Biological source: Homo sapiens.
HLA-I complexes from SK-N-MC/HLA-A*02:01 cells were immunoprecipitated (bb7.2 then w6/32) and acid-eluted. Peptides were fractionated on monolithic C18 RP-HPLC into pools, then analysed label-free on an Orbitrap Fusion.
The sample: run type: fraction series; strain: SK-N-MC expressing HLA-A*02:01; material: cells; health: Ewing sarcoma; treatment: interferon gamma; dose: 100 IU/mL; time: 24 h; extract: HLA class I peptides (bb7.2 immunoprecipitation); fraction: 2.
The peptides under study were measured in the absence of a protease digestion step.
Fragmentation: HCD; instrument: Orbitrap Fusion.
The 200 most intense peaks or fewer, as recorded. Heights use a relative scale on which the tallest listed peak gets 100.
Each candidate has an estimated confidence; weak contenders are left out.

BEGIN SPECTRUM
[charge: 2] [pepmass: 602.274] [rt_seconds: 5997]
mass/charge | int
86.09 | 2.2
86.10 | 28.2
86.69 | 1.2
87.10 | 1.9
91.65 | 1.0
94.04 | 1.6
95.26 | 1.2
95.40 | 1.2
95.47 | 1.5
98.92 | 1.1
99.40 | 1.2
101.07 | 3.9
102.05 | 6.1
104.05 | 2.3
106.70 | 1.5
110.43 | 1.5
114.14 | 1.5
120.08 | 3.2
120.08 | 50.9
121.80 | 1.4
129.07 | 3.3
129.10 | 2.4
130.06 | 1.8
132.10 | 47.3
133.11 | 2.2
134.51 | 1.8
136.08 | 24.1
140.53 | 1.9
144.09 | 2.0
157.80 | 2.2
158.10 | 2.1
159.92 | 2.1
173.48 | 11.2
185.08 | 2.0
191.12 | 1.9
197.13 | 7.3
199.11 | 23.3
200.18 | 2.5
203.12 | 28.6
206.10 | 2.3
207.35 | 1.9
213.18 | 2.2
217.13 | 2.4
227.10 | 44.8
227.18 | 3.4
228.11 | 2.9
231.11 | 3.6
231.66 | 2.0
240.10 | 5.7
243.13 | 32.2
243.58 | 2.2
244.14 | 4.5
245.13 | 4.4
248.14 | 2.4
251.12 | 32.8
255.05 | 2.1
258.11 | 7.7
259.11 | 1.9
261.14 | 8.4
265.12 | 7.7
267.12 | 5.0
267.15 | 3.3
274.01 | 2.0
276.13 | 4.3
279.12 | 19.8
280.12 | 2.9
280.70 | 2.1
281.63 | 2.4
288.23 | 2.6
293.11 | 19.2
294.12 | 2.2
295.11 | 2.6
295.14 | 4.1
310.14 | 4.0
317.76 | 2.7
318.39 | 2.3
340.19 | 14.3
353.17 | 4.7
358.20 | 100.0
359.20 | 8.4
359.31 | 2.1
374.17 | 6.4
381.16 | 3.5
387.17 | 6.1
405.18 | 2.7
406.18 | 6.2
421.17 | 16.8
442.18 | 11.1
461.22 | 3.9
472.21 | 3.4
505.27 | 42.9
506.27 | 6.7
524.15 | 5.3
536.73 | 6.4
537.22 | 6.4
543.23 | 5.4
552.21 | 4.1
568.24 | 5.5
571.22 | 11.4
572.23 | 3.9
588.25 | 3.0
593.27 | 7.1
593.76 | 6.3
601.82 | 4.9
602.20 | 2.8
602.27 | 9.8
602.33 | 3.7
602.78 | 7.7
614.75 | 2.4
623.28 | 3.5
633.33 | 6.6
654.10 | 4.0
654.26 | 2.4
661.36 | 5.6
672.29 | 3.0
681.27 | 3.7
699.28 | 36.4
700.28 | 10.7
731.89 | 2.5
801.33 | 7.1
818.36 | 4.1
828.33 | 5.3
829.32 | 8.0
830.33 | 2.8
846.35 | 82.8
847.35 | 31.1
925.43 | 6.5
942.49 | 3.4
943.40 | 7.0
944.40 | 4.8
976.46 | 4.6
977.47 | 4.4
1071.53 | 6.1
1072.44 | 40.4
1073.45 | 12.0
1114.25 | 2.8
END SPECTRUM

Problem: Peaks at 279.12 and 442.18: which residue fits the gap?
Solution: Taking the difference yields 163.06, in agreement with tyrosine (Y), residue mass 163.06.

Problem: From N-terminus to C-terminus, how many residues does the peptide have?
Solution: Residue count: 9.

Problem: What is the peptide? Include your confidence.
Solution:
#1 FMYEQFPEL - near certain

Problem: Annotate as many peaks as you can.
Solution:
| m/z | ion |
|---|---|
| 132.10 | y1 |
| 261.14 | y2 |
| 358.20 | y3 |
| 505.27 | y4 |
| 633.33 | y5 |
| 925.43 | y7 |
| 279.12 | b2 |
| 442.18 | b3 |
| 571.22 | b4 |
| 699.28 | b5 |
| 846.35 | b6 |
| 943.40 | b7 |
| 1072.44 | b8 |
| 243.13 | y2-H2O |
| 340.19 | y3-H2O |
| 681.27 | b5-H2O |
| 828.33 | b6-H2O |
| 829.32 | b6-NH3 |
| 251.12 | a2 |
| 543.23 | a4 |
| 818.36 | a6 |
| 593.27 | p-H2O 2+ |
| 602.27 | p 2+ |
| 199.11 | PE-CO internal |
| 217.13 | FP-CO internal |
| 227.10 | PE internal |
| 240.10 | EQ-H2O internal |
| 245.13 | FP internal |
| 248.14 | QF-CO internal |
| 258.11 | EQ internal |
| 265.12 | YE-CO internal |
| 267.12 | MY-CO internal |
| 276.13 | QF internal |
| 293.11 | YE internal |
| 295.11 | MY internal |
| 374.17 | FPE internal |
| 387.17 | EQF-H2O internal |
| 405.18 | EQF internal |
| 421.17 | YEQ internal |
| 552.21 | MYEQ internal |
| 568.24 | YEQF internal |
| 86.10 | L/I immonium |
| 101.07 | Q immonium |
| 102.05 | E immonium |
| 104.05 | M immonium |
| 120.08 | F immonium |
| 136.08 | Y immonium |
| 87.10 | L/I immonium iso1 |
| 133.11 | y1 iso1 |
| 228.11 | PE internal iso1 |
| 244.14 | y2-H2O iso1 |
| 280.12 | b2 iso1 |
| 294.12 | YE internal iso1 |
| 359.20 | y3 iso1 |
| 506.27 | y4 iso1 |
| 572.23 | b4 iso1 |
| 593.76 | p-H2O 2+ iso1 |
| 602.78 | p 2+ iso1 |
| 700.28 | b5 iso1 |
| 830.33 | b6-NH3 iso1 |
| 847.35 | b6 iso1 |
| 944.40 | b7 iso1 |
| 1073.45 | b8 iso1 |

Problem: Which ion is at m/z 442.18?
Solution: m/z 442.18: b3, the first 3 residues (FMY), charge 1+.

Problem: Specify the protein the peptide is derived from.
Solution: Clathrin interactor 1 (CLINT1, Q14677), residues 52 to 60.